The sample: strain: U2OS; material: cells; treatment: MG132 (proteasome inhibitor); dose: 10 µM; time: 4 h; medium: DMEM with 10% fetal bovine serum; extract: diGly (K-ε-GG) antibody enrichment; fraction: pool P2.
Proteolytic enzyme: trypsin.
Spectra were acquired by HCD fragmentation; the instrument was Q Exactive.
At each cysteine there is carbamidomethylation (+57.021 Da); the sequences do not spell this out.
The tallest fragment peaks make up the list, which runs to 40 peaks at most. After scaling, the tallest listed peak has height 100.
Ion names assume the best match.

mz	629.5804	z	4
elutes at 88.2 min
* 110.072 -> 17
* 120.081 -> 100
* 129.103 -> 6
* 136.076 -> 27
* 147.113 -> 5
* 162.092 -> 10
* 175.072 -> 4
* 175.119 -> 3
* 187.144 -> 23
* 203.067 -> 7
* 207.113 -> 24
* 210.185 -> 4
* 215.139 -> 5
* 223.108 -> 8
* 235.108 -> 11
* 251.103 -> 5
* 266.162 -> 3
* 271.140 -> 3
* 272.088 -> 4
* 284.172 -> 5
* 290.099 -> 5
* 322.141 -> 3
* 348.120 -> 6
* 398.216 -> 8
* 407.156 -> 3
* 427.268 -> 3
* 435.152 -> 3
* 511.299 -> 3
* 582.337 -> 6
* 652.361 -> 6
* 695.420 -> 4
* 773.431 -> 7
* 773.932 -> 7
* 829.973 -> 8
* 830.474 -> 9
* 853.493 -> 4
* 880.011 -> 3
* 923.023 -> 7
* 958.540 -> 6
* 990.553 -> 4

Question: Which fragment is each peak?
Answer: 147.11 = y1 | 284.17 = y2 | 398.22 = y3 | 511.30 = y4 | 582.34 = y5 | 695.42 = y6 | 853.49 = y8 | 990.55 = y9 | 652.36 = y12(2+) | 773.43 = y13(2+) | 829.97 = y14(2+) | 923.02 = y16(2+) | 958.54 = y17(2+) | 235.11 = b2 | 129.10 = y1-18 | 266.16 = y2-18 | 207.11 = a2 | 322.14 = a3 | 175.07 = int(SD-28) | 203.07 = int(SD) | 223.11 = int(SY-28) | 251.10 = int(SY) | 272.09 = int(SDS-18) | 290.10 = int(SDS) | 427.27 = int(IK(gg)A) | 110.07 = Imm-H | 120.08 = Imm-F | 136.08 = Imm-Y | 773.93 = y13(2+) M+1 | 830.47 = y14(2+) M+1

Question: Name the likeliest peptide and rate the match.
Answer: FSDSYASVIK(gg)ALEHSALAINHK [99%]